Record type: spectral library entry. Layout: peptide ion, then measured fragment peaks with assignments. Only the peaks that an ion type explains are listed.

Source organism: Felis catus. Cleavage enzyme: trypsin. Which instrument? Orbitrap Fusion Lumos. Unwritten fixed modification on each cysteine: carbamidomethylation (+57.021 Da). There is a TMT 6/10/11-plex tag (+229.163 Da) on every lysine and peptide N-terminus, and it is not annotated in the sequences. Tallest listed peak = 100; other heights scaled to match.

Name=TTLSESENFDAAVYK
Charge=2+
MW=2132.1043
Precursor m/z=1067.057
idx,mz,abundance,label
1,230.170,100,whole tag
2,331.216,34,b1
3,376.274,44,y1
4,414.252,26,b2-H2O
5,432.263,54,b2
6,539.334,45,y2
7,545.350,31,b3
8,638.404,32,y3
9,780.477,63,y5
10,848.451,35,b6
11,977.499,41,b7
12,1058.052,42,precursor-H2O++
13,1353.637,27,b10
14,1594.773,44,b13
Estimated probability: 0.99

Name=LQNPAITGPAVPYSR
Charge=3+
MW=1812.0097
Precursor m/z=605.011
idx,mz,abundance,label
1,101.071,10,immonium Q
2,136.075,16,immonium Y
3,175.118,17,y1
4,230.170,45,whole tag
5,343.253,15,b1
6,471.312,31,b2
7,522.267,35,y4
8,585.355,100,b3
9,725.446,15,a5
10,753.443,57,b5
11,789.423,43,y7
12,846.445,36,y8
13,947.491,41,y9
14,1060.571,14,y10
Estimated probability: 0.99

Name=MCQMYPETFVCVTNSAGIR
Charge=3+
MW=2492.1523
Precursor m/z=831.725
idx,mz,abundance,label
1,104.052,4,immonium M
2,120.080,20,immonium F
3,136.075,20,immonium Y
4,175.118,13,y1
5,199.107,7,internal PE-CO
6,227.102,18,internal PE
7,230.169,14,whole tag
8,310.139,36,internal PET-H2O
9,328.149,18,internal PET
10,345.224,10,y3
11,503.292,4,y5
12,617.334,9,y6
13,621.306,7,a3
14,649.299,48,b3
15,718.383,36,y7
16,752.344,12,a4
17,766.879,6,y14-H2O++
18,780.338,64,b4
19,817.452,23,y8
20,915.405,17,a5
21,943.401,100,b5
22,960.448,6,y9-NH3
23,977.480,67,y9
24,1059.515,7,y10-NH3
25,1076.545,29,y10
26,1169.499,12,b7
27,1223.612,10,y11
28,1252.532,14,b8-H2O
29,1270.546,9,b8
30,1324.664,7,y12
31,1417.618,8,b9
Estimated probability: 0.99

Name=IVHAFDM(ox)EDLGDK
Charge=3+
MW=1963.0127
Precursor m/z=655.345
idx,mz,abundance,label
1,110.071,20,immonium H
2,120.080,11,immonium F
3,230.169,34,whole tag
4,263.069,3,internal DM(ox)
5,263.102,4,internal FD
6,290.194,65,b3++
7,315.258,9,a1
8,325.712,39,b4++
9,334.140,4,internal AFD
10,343.253,21,b1
11,376.275,56,y1
12,392.111,8,internal DM(ox)E
13,399.246,10,b5++
14,442.321,56,b2
15,456.759,91,b6++
16,491.301,20,y2
17,507.136,5,internal DM(ox)ED
18,530.277,20,b7++
19,548.322,100,y3
20,551.385,10,a3
21,579.380,44,b3
22,594.798,11,b8++
23,622.422,4,a4
24,634.010,8,precursor-CH4SO+++
25,643.302,4,b9-H2O++
26,650.416,31,b4
27,652.311,49,b9++
28,661.405,47,y4
29,758.424,5,y5-H2O
30,769.491,3,a5
31,776.432,43,y5
32,797.484,12,b5
33,887.468,8,y6-H2O
34,905.472,19,y6
35,912.509,20,b6
36,988.510,11,y7-CH4SO
37,1103.537,9,y8-CH4SO
38,1250.599,3,y9-CH4SO
Estimated probability: 0.99

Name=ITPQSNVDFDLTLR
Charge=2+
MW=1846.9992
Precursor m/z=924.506
idx,mz,abundance,label
1,120.080,6,immonium F
2,175.118,26,y1
3,230.169,100,whole tag
4,271.175,7,y2-NH3
5,315.258,28,a1
6,343.253,45,b1
7,416.306,8,a2
8,444.300,52,b2
9,502.332,52,y4
10,756.447,5,b5
11,764.427,41,y6
12,870.487,9,b6
13,879.454,8,y7
14,1084.578,11,b8
15,1085.580,15,b8 iso1
16,1092.554,6,y9
17,1179.595,6,y10
18,1346.663,6,b10
19,1404.699,17,y12
Estimated probability: 0.99